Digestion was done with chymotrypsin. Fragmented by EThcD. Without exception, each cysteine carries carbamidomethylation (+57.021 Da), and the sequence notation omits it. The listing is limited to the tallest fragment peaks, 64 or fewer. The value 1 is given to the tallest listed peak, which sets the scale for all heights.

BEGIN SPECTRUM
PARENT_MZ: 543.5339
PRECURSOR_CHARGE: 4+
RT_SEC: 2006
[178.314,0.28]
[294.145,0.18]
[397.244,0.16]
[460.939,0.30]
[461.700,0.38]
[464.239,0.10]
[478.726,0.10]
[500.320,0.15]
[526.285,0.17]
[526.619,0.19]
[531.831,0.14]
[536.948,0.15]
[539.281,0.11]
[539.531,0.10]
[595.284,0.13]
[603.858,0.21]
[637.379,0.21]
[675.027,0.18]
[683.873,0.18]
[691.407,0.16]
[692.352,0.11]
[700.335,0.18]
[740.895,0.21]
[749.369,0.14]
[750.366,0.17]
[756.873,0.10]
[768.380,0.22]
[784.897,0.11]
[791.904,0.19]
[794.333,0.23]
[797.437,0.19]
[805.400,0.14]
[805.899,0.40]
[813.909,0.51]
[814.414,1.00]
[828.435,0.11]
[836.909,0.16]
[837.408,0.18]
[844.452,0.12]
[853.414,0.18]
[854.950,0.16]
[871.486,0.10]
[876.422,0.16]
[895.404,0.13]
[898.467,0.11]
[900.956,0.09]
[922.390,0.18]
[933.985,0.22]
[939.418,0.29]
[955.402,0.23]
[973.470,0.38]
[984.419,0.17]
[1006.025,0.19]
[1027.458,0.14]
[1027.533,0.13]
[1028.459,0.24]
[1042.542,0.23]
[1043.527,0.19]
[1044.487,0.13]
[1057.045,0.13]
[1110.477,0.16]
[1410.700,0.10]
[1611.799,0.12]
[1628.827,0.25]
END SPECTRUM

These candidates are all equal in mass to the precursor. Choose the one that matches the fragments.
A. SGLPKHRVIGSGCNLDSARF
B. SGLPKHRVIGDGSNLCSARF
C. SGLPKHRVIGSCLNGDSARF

Answer: A

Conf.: 99%
Peak assignments:
ion	m/z
y5	595.28
y19^2	1042.54
z4	464.24
z6	692.35
z10	1110.48
z14^2	768.38
z15^2	836.91
z16^2	900.96
z18^2	1006.03
b15^3	526.29
c5	500.32
c6	637.38
c7^2	397.24
c10^2	531.83
c12^2	603.86
c13^2	683.87
c14^2	740.90
c15^2	797.44
c16^2	854.95
c17^2	898.47
c18^2	933.99
c19^3	675.03
prec-17^4	539.28
b15^3 isotope	526.62
prec-17^4 isotope	539.53
z15^2 isotope	837.41